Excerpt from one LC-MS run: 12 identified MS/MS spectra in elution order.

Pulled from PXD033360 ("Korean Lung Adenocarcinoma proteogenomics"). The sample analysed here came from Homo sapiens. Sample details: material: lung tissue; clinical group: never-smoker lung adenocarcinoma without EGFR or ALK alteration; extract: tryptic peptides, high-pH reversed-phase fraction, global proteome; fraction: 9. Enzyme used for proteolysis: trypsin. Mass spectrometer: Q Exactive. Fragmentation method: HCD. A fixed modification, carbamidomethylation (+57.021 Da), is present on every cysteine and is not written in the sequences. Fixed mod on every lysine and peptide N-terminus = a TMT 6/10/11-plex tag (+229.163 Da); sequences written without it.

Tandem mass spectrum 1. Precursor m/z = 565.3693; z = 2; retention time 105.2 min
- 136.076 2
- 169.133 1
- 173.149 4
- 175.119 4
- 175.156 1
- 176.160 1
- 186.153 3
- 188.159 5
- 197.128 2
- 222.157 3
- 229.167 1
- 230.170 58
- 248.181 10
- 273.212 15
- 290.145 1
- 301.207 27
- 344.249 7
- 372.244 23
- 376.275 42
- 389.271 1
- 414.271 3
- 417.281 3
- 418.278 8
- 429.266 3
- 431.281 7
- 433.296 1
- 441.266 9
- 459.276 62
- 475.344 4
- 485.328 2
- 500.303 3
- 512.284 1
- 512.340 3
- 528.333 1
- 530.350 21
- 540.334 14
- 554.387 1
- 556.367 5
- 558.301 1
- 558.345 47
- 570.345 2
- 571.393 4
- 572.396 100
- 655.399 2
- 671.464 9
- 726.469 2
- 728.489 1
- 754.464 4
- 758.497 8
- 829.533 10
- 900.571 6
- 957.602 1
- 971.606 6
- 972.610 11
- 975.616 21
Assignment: AASVPVK
Match confidence: 0.99
Alternatives: none found
Calculated monoisotopic mass: 1128.7272 Da
Mass error: -2.8 ppm
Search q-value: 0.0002
Residues the ladder does not order: none
Ions assigned: y1 at 376.28, y2 at 475.34, y3 at 572.40, y4 at 671.46, y5 at 758.50, y6 at 829.53, b1 at 301.21, b2 at 372.24, b3 at 459.28, b4 at 558.35, b5 at 655.40, b6 at 754.46, y3-18 at 554.39, b3-18 at 441.27, b4-18 at 540.33, a1 at 273.21, a2 at 344.25, a3 at 431.28, a4 at 530.35, a6 at 726.47, precursor-18(2+) at 556.37, int(VP-28) at 169.13, int(VP) at 197.13, cleaved tag at 230.17

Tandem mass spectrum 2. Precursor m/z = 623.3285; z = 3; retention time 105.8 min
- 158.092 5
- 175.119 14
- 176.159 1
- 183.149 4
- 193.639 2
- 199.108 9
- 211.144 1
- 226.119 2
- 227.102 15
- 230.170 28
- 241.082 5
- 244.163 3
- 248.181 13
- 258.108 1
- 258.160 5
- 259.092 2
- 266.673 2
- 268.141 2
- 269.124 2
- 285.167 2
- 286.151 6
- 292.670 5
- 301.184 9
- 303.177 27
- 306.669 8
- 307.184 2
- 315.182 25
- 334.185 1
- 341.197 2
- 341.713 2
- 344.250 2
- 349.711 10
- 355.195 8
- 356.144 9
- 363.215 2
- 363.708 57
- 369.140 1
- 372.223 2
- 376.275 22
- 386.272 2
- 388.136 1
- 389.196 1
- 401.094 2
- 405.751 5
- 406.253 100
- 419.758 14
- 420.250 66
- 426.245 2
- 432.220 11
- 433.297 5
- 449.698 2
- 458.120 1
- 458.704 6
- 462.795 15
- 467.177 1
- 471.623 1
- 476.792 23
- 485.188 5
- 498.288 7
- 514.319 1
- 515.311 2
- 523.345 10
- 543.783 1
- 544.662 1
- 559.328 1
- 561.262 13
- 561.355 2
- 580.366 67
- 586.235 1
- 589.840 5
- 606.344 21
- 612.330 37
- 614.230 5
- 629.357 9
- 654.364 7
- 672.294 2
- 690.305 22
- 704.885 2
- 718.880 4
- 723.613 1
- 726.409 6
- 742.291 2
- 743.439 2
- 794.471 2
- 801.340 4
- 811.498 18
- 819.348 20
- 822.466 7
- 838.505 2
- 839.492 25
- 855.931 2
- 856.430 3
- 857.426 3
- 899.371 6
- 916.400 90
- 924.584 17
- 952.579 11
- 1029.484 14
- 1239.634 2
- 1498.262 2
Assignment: RENPLLPEEEEQR
Match confidence: 0.99
Alternatives: none found
Calculated monoisotopic mass: 1866.9638 Da
Mass error: -0.1 ppm
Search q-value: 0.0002
Residues the ladder does not order: none
Ions assigned: y1 at 175.12, y2 at 303.18, y3 at 432.22, y4 at 561.26, y5 at 690.31, y6 at 819.35, y7 at 916.40, y7(2+) at 458.70, y8 at 1029.48, b1 at 386.27, b1(2+) at 193.64, b2 at 515.31, b2(2+) at 258.16, b3 at 629.36, b3(2+) at 315.18, b4 at 726.41, b4(2+) at 363.71, b5 at 839.49, b5(2+) at 420.25, b6 at 952.58, b6(2+) at 476.79, b8(2+) at 589.84, b9(2+) at 654.36, b10(2+) at 718.88, y1-17 at 158.09, y2-18 at 285.17, y2-17 at 286.15, y5-18 at 672.29, y6-18 at 801.34, y7-17 at 899.37, y7-18(2+) at 449.70, b2-17 at 498.29, b3-17 at 612.33, b3-17(2+) at 306.67, b4-17(2+) at 355.20, b5-17 at 822.47, a5 at 811.50, a6 at 924.58, int(PL-28) at 183.15, int(PE-28) at 199.11, int(PL) at 211.14, int(PE) at 227.10, int(EE-18) at 241.08, int(EQ) at 258.11, int(EE) at 259.09, int(PEE) at 356.14, int(EEE) at 388.14, int(PEEE) at 485.19, int(PEEEE) at 614.23, int(PEEEEQ) at 742.29, cleaved tag at 230.17

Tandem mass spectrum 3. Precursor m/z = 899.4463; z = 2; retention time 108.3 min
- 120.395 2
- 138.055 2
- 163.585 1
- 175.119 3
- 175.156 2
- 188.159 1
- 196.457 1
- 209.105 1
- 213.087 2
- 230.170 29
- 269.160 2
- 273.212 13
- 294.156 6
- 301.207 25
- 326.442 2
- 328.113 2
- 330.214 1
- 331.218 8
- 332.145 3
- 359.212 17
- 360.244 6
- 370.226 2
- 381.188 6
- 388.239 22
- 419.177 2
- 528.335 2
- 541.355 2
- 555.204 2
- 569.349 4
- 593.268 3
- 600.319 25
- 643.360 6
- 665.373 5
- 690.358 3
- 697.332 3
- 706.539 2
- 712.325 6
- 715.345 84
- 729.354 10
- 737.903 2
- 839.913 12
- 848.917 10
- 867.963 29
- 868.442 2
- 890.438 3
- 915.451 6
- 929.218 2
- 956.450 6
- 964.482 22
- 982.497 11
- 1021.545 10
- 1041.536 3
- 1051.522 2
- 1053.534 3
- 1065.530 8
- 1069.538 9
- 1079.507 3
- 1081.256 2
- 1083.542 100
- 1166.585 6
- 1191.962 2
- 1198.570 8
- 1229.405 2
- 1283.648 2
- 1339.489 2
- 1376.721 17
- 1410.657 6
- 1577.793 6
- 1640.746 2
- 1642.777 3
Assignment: ASPDDPSGLPGRSPDT
Match confidence: 0.99
Alternatives: none found
Calculated monoisotopic mass: 1796.8744 Da
Mass error: +2.0 ppm
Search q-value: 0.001
Residues the ladder does not order: P3-D4, P6-G8, G11-R12, P14-D15
Ions assigned: y3 at 332.15, y4 at 419.18, y7 at 729.35, y11 at 1083.54, y12 at 1198.57, y14 at 1410.66, b1 at 301.21, b2 at 388.24, b4 at 600.32, b5 at 715.35, b8 at 956.45, b9 at 1069.54, b10 at 1166.59, b12(2+) at 690.36, b15(2+) at 839.91, y7-17 at 712.33, y11-18 at 1065.53, b2-18 at 370.23, b5-18 at 697.33, b9-18 at 1051.52, a1 at 273.21, a2 at 360.24, a9 at 1041.54, precursor-18(2+) at 890.44, int(PD) at 213.09, int(PDD) at 328.11, cleaved tag at 230.17

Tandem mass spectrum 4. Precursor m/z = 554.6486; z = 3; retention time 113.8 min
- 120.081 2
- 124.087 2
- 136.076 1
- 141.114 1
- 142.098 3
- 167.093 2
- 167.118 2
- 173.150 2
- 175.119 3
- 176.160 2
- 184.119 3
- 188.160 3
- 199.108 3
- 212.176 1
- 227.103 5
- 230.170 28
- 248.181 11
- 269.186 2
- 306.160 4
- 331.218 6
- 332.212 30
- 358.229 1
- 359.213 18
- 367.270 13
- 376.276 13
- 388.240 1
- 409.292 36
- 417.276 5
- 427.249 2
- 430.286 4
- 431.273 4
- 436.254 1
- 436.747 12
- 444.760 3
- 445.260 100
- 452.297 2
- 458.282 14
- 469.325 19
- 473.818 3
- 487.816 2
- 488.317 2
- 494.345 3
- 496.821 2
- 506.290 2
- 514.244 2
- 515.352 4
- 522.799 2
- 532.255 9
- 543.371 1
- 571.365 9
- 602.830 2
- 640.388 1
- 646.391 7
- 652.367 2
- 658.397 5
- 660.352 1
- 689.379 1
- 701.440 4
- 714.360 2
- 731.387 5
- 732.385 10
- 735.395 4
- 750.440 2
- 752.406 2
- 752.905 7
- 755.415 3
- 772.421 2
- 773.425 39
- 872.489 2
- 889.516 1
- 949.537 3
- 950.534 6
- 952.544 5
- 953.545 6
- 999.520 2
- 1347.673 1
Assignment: EVLSDPEMRK
Match confidence: 0.99
Alternatives: none found
Calculated monoisotopic mass: 1660.9224 Da
Mass error: +1.0 ppm
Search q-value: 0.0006
Residues the ladder does not order: P6-E7, M8-R9
Ions assigned: y1 at 376.28, y3(2+) at 332.21, y5 at 889.52, y5(2+) at 445.26, y8(2+) at 602.83, y9(2+) at 652.37, b1 at 359.21, b2 at 458.28, b3 at 571.37, b4 at 658.40, b5 at 773.43, b7 at 999.52, y2-17 at 515.35, y3-17 at 646.39, y5-17 at 872.49, y5-18(2+) at 436.25, y5-17(2+) at 436.75, b4-18 at 640.39, b5-18 at 755.42, a1 at 331.22, a2 at 430.29, a3 at 543.37, int(PE-28) at 199.11, int(PE) at 227.10, int(PEMR) at 514.24, cleaved tag at 230.17

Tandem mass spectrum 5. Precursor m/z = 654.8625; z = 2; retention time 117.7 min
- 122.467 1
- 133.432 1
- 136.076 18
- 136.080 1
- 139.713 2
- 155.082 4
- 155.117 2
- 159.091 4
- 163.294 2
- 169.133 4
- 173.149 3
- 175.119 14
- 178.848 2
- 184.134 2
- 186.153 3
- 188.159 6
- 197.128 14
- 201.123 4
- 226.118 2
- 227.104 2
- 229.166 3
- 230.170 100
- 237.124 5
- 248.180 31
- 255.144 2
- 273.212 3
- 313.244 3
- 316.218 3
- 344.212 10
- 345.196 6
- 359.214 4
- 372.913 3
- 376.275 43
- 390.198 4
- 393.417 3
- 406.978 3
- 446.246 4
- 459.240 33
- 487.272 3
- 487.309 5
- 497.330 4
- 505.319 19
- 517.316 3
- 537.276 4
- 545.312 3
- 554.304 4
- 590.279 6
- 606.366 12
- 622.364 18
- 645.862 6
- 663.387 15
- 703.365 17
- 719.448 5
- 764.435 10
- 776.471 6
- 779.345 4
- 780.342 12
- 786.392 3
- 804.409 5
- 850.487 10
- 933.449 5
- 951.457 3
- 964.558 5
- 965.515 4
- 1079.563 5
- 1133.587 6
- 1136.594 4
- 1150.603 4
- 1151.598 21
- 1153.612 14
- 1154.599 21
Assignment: NDMLTEK
Match confidence: 0.99
Alternatives: none found
Calculated monoisotopic mass: 1307.7161 Da
Mass error: -4.3 ppm
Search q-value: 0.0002
Residues the ladder does not order: none
Ions assigned: y1 at 376.28, y2 at 505.32, y3 at 606.37, y4 at 719.45, y5 at 850.49, y6 at 965.52, b1 at 344.21, b2 at 459.24, b3 at 590.28, b4 at 703.37, b5 at 804.41, b6 at 933.45, y2-18 at 487.31, b5-18 at 786.39, a1 at 316.22, precursor-18(2+) at 645.86, cleaved tag at 230.17

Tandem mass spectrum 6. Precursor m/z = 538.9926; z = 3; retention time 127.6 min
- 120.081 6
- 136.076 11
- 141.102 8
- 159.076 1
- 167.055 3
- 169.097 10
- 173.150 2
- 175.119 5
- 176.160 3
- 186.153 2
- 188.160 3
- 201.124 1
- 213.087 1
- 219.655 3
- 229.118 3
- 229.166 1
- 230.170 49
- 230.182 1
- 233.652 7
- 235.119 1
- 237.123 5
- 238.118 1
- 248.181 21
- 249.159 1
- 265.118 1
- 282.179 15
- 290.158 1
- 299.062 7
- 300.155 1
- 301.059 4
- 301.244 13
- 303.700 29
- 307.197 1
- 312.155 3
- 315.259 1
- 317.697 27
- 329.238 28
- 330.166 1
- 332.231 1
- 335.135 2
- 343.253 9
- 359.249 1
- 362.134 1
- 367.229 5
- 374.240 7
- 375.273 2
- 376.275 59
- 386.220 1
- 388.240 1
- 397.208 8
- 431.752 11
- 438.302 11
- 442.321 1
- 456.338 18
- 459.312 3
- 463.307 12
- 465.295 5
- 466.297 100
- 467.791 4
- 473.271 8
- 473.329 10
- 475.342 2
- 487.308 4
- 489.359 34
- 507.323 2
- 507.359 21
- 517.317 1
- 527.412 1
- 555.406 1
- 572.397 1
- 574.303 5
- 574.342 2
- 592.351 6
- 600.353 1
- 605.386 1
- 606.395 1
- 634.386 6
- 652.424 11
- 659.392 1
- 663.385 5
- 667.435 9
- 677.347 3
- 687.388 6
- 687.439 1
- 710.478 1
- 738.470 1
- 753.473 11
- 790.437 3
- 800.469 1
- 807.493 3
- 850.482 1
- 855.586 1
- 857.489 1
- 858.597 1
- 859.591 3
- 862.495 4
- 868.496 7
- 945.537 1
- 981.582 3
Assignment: VHPALDTYIK
Match confidence: 0.99
Alternatives: none found
Calculated monoisotopic mass: 1613.9547 Da
Mass error: +0.8 ppm
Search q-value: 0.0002
Residues the ladder does not order: none
Ions assigned: y1 at 376.28, y2 at 489.36, y3 at 652.42, y4 at 753.47, y5 at 868.50, y6 at 981.58, b1 at 329.24, b2 at 466.30, b2(2+) at 233.65, b3(2+) at 282.18, b4 at 634.39, b4(2+) at 317.70, b5(2+) at 374.24, b6 at 862.50, b6(2+) at 431.75, y1-17 at 359.25, y5-18 at 850.48, b7-18 at 945.54, b7-18(2+) at 473.27, a1 at 301.24, a2 at 438.30, a4 at 606.40, int(PA-28) at 141.10, int(PA) at 169.10, int(LD-28) at 201.12, int(LD) at 229.12, int(HP) at 235.12, int(TY-28) at 237.12, int(TY) at 265.12, int(ALD) at 300.16, int(LDT-18) at 312.16, int(LDT) at 330.17, int(PALD) at 397.21, Imm-Y at 136.08, cleaved tag at 230.17

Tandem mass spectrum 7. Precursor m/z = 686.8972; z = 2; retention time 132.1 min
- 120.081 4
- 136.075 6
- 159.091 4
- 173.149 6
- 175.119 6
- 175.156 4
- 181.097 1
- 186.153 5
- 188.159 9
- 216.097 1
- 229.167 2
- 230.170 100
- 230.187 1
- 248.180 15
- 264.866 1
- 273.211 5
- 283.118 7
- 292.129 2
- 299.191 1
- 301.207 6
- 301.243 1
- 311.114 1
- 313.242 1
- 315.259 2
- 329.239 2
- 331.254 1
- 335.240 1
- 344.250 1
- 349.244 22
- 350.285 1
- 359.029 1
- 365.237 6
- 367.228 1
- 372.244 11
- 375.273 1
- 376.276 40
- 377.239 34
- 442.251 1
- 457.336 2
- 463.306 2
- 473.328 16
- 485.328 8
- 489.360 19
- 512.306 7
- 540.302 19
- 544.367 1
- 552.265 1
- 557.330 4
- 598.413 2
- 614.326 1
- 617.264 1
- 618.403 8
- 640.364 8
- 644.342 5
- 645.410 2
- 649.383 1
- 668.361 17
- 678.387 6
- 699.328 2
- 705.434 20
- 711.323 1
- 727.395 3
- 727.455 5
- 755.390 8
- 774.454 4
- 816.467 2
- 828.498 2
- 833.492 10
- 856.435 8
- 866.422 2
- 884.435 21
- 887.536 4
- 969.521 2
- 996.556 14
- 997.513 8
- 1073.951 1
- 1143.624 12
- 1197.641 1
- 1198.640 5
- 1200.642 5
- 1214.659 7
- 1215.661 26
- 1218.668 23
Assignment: FYQSEIK
Match confidence: 0.99
Alternatives: none found
Calculated monoisotopic mass: 1371.7804 Da
Mass error: -0.4 ppm
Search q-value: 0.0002
Residues the ladder does not order: none
Ions assigned: y1 at 376.28, y2 at 489.36, y3 at 618.40, y4 at 705.43, y5 at 833.49, y6 at 996.56, b1 at 377.24, b2 at 540.30, b3 at 668.36, b4 at 755.39, b5 at 884.44, b6 at 997.51, y5-17 at 816.47, b5-18 at 866.42, a1 at 349.24, a2 at 512.31, a3 at 640.36, a4 at 727.40, a5 at 856.44, a6 at 969.52, precursor-17(2+) at 678.39, int(QS) at 216.10, int(YQ) at 292.13, Imm-F at 120.08, Imm-Y at 136.08, cleaved tag at 230.17

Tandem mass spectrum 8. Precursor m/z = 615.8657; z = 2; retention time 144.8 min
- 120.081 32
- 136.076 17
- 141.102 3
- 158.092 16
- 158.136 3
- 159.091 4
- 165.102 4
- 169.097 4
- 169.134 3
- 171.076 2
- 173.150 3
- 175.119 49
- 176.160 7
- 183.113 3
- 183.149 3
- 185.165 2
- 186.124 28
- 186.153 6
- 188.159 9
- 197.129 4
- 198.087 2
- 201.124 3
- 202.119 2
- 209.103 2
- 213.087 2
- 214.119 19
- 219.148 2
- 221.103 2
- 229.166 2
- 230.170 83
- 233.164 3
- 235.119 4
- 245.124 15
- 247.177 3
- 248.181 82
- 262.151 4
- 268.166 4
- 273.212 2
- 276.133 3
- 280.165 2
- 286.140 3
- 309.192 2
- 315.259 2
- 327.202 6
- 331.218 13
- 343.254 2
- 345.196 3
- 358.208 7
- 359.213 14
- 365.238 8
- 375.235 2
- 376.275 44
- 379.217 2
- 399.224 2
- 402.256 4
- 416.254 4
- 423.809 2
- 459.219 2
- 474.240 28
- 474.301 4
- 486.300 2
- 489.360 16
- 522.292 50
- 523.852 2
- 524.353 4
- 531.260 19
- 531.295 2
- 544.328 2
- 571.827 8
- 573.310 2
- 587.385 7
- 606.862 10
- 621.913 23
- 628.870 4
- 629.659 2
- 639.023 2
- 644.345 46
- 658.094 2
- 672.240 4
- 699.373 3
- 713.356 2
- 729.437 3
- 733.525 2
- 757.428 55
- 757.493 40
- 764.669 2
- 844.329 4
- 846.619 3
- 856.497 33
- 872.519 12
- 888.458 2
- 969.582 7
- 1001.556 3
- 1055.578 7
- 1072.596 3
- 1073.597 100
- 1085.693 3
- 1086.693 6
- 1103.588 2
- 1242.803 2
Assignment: EDGILVLSR
Match confidence: 0.99
Alternatives: none found
Calculated monoisotopic mass: 1229.7182 Da
Mass error: -1.1 ppm
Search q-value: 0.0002
Residues the ladder does not order: none
Ions assigned: y1 at 175.12, y2 at 262.15, y3 at 375.24, y4 at 474.30, y5 at 587.39, y7 at 757.49, y8 at 872.52, b1 at 359.21, b2 at 474.24, b3 at 531.26, b4 at 644.35, b5 at 757.43, b6 at 856.50, b7 at 969.58, y1-17 at 158.09, y2-17 at 245.12, y3-17 at 358.21, a1 at 331.22, a5 at 729.44, precursor-18(2+) at 606.86, int(DGI) at 286.14, int(DGIL) at 399.22, cleaved tag at 230.17

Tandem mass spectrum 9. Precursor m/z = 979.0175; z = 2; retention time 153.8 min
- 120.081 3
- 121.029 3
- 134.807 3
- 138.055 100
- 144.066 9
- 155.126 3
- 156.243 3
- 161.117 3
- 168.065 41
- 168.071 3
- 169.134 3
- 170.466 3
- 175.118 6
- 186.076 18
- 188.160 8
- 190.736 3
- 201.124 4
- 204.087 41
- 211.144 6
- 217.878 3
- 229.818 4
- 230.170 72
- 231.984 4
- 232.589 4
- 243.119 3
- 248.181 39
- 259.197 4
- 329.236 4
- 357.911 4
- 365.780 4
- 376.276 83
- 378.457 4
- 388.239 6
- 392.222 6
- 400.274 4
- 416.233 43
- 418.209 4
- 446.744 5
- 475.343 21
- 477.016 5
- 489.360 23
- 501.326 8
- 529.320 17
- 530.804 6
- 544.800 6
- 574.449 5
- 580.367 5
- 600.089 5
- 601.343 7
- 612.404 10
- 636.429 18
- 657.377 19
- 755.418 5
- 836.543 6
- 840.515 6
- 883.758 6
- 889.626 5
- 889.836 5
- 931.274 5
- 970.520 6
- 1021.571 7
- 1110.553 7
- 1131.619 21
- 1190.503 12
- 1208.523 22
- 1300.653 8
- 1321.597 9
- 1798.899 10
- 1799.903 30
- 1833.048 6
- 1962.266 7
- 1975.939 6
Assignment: GELQCCGSSLFLK
Match confidence: 0.99
Alternatives: none found
Calculated monoisotopic mass: 1956.0214 Da
Mass error: -0.5 ppm
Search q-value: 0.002
Residues the ladder does not order: G1-E2, C5-S8
Ions assigned: y1 at 376.28, y2 at 489.36, y3 at 636.43, y5 at 836.54, y9 at 1300.65, b2 at 416.23, b3 at 529.32, b4 at 657.38, b9 at 1208.52, b10 at 1321.60, b9-18 at 1190.50, a1 at 259.20, a2 at 388.24, a3 at 501.33, Imm-F at 120.08, cleaved tag at 230.17

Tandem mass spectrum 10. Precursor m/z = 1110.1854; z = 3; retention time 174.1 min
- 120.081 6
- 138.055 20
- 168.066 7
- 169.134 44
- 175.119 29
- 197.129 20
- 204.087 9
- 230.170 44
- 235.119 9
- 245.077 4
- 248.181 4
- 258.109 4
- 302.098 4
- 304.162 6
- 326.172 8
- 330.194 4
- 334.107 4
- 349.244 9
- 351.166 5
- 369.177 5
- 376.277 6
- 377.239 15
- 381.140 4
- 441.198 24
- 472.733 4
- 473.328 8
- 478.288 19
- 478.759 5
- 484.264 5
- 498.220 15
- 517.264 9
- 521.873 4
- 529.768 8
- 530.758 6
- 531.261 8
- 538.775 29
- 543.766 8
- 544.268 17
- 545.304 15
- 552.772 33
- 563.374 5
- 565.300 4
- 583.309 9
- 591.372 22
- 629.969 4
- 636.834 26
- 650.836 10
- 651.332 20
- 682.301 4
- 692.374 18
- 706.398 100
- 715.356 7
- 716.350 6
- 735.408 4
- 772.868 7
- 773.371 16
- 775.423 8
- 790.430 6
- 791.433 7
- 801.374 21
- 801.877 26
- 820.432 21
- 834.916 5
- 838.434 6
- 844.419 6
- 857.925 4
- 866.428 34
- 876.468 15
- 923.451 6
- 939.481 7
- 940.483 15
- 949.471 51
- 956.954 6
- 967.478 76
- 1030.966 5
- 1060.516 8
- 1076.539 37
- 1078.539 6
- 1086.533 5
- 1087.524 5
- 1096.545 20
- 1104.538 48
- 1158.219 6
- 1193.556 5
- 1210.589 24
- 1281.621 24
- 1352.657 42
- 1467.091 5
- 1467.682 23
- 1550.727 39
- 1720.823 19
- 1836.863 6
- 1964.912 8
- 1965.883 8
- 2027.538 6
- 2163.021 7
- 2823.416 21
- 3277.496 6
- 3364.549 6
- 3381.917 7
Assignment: FTLDCTHPVEDGIM(+15.99)DAANFEQFLQER
Match confidence: 0.99
Alternatives: none found
Calculated monoisotopic mass: 3327.5379 Da
Mass error: -1.1 ppm
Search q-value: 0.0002
Residues the ladder does not order: P8-V9, L23-Q24
Ions assigned: y1 at 175.12, y2 at 304.16, y4 at 545.30, y5 at 692.37, y6 at 820.43, y7 at 949.47, y8 at 1096.55, y9 at 1210.59, y10 at 1281.62, y11 at 1352.66, y12 at 1467.68, b1 at 377.24, b2 at 478.29, b3 at 591.37, b4 at 706.40, b5 at 866.43, b6 at 967.48, b7 at 1104.54, b7(2+) at 552.77, b9(2+) at 650.84, b10(2+) at 715.36, b11(2+) at 772.87, b12(2+) at 801.37, b13(2+) at 857.93, y8-18 at 1078.54, y9-17 at 1193.56, y13-64 at 1550.73, y15-64 at 1720.82, y17-64 at 1964.91, b7-18 at 1086.53, b7-18(2+) at 543.77, a1 at 349.24, a3 at 563.37, a5 at 838.43, a6 at 939.48, a7 at 1076.54, int(PV-28) at 169.13, int(PV) at 197.13, int(HP) at 235.12, int(ED) at 245.08, int(EQ) at 258.11, int(EDG) at 302.10, int(PVE) at 326.17, int(M(+15.99)DA) at 334.11, int(PVED) at 441.20, int(PVEDG) at 498.22, Imm-F at 120.08, cleaved tag at 230.17, b12(2+) M+1 at 801.88

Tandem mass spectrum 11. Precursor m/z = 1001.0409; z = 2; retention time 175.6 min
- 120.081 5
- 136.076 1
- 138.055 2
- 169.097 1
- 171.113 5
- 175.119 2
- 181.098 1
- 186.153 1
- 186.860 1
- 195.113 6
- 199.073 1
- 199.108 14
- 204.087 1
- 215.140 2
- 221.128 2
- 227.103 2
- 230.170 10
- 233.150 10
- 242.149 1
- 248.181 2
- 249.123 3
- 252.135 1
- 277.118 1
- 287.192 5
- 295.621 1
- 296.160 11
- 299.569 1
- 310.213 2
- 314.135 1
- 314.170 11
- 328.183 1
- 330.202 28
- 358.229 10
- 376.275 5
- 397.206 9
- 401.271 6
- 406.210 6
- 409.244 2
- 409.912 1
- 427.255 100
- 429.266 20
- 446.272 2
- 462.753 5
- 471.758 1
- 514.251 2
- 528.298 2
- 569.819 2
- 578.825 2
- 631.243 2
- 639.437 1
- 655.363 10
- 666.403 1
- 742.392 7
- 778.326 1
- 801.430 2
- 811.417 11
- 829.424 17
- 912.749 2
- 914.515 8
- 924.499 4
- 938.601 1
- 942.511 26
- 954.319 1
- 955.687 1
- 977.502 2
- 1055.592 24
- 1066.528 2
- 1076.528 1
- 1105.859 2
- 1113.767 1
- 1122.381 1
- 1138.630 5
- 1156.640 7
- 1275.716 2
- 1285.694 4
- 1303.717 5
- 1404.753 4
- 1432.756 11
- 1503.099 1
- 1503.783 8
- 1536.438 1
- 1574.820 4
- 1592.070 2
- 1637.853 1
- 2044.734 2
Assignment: GAAPESSLITFEAAPPTL
Match confidence: 0.99
Alternatives: none found
Calculated monoisotopic mass: 2000.0669 Da
Mass error: +0.2 ppm
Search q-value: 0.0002
Residues the ladder does not order: P4-E5, T17-L18
Ions assigned: y2 at 233.15, y3 at 330.20, y4 at 427.26, b1 at 287.19, b2 at 358.23, b3 at 429.27, b5 at 655.36, b6 at 742.39, b7 at 829.42, b8 at 942.51, b9 at 1055.59, b10 at 1156.64, b11 at 1303.72, b12 at 1432.76, b13 at 1503.78, b14 at 1574.82, y2-18 at 215.14, y4-18 at 409.24, b7-18 at 811.42, b8-18 at 924.50, b10-18 at 1138.63, b11-18 at 1285.69, a3 at 401.27, a7 at 801.43, a8 at 914.52, a11 at 1275.72, a12 at 1404.75, int(AP) at 169.10, int(PT-28) at 171.11, int(PT-18) at 181.10, int(PP) at 195.11, int(PT) at 199.11, int(TF-28) at 221.13, int(PE) at 227.10, int(TF) at 249.12, int(FE) at 277.12, int(PPT) at 296.16, int(PES) at 314.14, int(PESSL) at 514.25, Imm-F at 120.08, cleaved tag at 230.17

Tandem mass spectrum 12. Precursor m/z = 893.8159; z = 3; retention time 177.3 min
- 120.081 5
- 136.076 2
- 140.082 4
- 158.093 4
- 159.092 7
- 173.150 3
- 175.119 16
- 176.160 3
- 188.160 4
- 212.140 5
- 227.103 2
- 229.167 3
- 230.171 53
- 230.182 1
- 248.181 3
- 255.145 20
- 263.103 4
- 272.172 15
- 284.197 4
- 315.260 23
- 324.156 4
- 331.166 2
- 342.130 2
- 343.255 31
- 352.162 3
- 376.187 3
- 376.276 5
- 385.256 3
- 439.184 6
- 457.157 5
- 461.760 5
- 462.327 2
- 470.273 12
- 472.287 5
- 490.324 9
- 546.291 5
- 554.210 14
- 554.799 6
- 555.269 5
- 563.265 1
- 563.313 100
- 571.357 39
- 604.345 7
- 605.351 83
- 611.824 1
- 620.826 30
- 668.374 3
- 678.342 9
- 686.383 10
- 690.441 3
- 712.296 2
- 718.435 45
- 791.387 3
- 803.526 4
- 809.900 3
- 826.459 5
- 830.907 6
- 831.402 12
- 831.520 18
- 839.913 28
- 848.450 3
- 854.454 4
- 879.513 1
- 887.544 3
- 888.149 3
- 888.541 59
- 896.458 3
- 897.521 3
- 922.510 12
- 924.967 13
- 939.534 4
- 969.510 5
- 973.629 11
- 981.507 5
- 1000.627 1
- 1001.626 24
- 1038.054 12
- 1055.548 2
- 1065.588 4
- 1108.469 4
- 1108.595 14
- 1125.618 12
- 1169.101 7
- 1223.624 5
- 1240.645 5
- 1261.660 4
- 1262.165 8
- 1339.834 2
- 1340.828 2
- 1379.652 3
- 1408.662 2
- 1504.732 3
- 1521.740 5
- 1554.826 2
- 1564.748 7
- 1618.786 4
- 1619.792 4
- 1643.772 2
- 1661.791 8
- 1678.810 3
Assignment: IFDLIGLPPEDDWPRDVSLPR
Match confidence: 0.99
Alternatives: none found
Calculated monoisotopic mass: 2678.4271 Da
Mass error: -0.5 ppm
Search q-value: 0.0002
Residues the ladder does not order: P9-E10, P14-R15
Ions assigned: y1 at 175.12, y2 at 272.17, y3 at 385.26, y4 at 472.29, y5 at 571.36, y6 at 686.38, y8 at 939.53, y8(2+) at 470.27, y9 at 1125.62, y9(2+) at 563.31, y10 at 1240.65, y10(2+) at 620.83, y11(2+) at 678.34, y13(2+) at 791.39, y14 at 1678.81, y14(2+) at 839.91, y15(2+) at 896.46, y16(2+) at 924.97, y17(2+) at 981.51, y18(2+) at 1038.05, y20(2+) at 1169.10, b1 at 343.26, b2 at 490.32, b3 at 605.35, b4 at 718.44, b5 at 831.52, b6 at 888.54, b7 at 1001.63, b12 at 1554.83, y1-17 at 158.09, y2-17 at 255.15, y6-18 at 668.37, y8-17 at 922.51, y8-17(2+) at 461.76, y9-17 at 1108.60, y9-17(2+) at 554.80, y10-17 at 1223.62, y10-18(2+) at 611.82, y13-17 at 1564.75, y14-17 at 1661.79, y14-18(2+) at 830.91, y14-17(2+) at 831.40, a1 at 315.26, a2 at 462.33, a4 at 690.44, a5 at 803.53, a7 at 973.63, precursor-17(3+) at 888.15, int(PE) at 227.10, int(FD) at 263.10, int(LIG) at 284.20, int(PPE) at 324.16, int(PED) at 342.13, int(FDL) at 376.19, int(PPED) at 439.18, int(PEDD) at 457.16, int(PPEDD) at 554.21, int(DWPR) at 555.27, Imm-F at 120.08, Imm-W at 159.09, cleaved tag at 230.17